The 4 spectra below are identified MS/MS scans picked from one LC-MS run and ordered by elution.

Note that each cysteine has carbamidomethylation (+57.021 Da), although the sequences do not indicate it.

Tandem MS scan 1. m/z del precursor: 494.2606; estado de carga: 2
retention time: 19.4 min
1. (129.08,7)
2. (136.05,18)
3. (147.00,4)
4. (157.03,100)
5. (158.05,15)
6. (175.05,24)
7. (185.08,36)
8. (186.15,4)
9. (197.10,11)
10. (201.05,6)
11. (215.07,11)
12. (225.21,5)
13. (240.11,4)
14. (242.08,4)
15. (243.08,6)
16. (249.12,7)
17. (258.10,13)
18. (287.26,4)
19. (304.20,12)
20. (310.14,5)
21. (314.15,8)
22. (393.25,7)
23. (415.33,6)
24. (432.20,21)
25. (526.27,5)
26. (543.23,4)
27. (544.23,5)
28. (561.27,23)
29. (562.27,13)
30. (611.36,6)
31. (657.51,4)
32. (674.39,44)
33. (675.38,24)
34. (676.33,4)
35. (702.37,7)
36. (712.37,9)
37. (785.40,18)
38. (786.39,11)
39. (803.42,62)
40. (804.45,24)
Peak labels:
- 175.05: y1 +R
- 304.20: y2 +E
- 432.20: y3 +Q
- 561.27: y4 +E
- 674.39: y5 +L
- 803.42: y6 +E
- 185.08: b2 +AL
- 314.15: b3 +E
- 543.23: y4-H2O
- 544.23: y4-NH3
- 157.03: a2
- 785.40: y6-H2O or a7
- 675.38: y5 M+1
- 804.45: y6 M+1
Match: ALELEQER - 0.95

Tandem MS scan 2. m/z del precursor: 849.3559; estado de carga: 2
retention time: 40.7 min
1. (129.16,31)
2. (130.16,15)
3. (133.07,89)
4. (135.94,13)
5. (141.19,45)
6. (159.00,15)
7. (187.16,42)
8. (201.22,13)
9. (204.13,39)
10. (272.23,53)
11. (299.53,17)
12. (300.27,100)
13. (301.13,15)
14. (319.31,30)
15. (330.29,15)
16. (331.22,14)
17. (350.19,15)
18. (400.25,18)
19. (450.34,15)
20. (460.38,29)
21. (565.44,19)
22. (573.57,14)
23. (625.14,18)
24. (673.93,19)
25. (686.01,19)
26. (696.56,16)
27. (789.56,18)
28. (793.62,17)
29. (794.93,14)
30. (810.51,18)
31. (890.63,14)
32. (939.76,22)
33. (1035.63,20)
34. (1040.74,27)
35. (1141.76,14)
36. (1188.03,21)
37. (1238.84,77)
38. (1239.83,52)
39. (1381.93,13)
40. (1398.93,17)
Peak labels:
- 204.13: y2 +GK
- 319.31: y3 +D
- 450.34: y4 +M
- 565.44: y5 +D
- 696.56: y6 +M
- 810.51: y7 +N
- 939.76: y8 +E
- 1040.74: y9 +T
- 1141.76: y10 +T
- 1238.84: y11 +P
- 1398.93: y12 +C
- 300.27: b2 +LW
- 460.38: b3 +C
- 129.16: y1-H2O
- 272.23: a2
- 1239.83: y11 M+1
Match: LWCPTTENMDMDGK - 0.99

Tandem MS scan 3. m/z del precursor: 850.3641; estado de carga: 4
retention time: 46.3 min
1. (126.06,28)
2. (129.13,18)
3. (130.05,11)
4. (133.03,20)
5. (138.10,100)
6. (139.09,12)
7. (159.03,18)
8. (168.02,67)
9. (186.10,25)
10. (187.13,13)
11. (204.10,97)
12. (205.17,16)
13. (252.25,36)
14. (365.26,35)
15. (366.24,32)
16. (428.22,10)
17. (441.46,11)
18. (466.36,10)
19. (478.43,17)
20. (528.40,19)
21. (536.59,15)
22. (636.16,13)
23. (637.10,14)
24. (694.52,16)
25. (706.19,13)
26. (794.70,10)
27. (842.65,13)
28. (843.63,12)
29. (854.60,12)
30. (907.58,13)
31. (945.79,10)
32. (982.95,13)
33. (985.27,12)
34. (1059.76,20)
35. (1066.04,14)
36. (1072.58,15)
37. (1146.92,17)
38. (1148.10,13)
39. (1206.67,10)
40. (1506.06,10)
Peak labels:
- 204.10: y2 +GK
- 466.36: y4 +M[+15.9949]D
- 1072.58: y9
- 636.16: y11^2 +PT
- 945.79: y23^3
- 252.25: b2 +NH
- 365.26: b3 +I
- 478.43: b4 +I
- 694.52: b6 +SE
- 854.60: b7 +C
- 985.27: b16^2
- 1066.04: b26^3
- 129.13: y1-H2O
Match: NHIISECLEDESNKLWCPTTENM[+15.9949]DM[+15.9949]DGK - 0.90

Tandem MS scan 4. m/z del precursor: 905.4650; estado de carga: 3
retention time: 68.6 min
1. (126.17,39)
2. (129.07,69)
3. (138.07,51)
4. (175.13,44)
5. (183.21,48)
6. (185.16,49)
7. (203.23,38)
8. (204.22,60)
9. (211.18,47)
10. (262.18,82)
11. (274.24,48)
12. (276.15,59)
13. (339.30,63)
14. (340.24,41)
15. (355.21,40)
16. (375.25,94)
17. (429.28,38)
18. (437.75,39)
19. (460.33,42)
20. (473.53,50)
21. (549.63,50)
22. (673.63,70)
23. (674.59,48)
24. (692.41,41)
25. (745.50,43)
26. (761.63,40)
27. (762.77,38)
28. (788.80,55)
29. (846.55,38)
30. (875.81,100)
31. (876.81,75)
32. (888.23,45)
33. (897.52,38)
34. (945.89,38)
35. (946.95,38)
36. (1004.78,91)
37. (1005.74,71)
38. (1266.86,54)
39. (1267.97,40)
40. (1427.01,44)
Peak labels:
- 175.13: y1 +R
- 262.18: y2 +S
- 375.25: y3 +I
- 673.63: y6 +QGL
- 788.80: y7 +D
- 875.81: y8 +S
- 1004.78: y9 +E
- 1266.86: y11 +DF
- 1427.01: y12 +C
- 203.23: a2
- 1005.74: y9 M+1
- 1267.97: y11 M+1
Match: ETPLKPLPVEALCDFESDQGLISR - 0.90

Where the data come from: This one is from Sus scrofa domesticus. Proteomics of seminal plasma extracellular vesicles from boars with extremely high or low sperm motility, to find protein biomarkers related to sperm motility. Twelve boars were studied, six per motility group. Experimental condition: strain: Yorkshire; material: seminal plasma extracellular vesicles; extract: ultracentrifugation-isolated vesicles, urea lysis, FASP trypsin digest. Digest: trypsin. Mass spectrometer: Orbitrap Fusion. Fragmentation method: HCD. Low-resolution MS/MS; allow 0.5 m/z on fragment masses.